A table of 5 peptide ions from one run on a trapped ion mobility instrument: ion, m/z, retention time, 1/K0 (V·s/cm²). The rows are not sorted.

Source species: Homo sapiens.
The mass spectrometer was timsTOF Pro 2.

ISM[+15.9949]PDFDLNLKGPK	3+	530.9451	34.9	0.827
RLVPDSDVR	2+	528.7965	11.9	0.893
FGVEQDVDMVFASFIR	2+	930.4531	62.9	1.122
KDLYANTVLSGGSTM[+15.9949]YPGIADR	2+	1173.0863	40.9	1.219
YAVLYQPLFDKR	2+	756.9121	39.8	1.084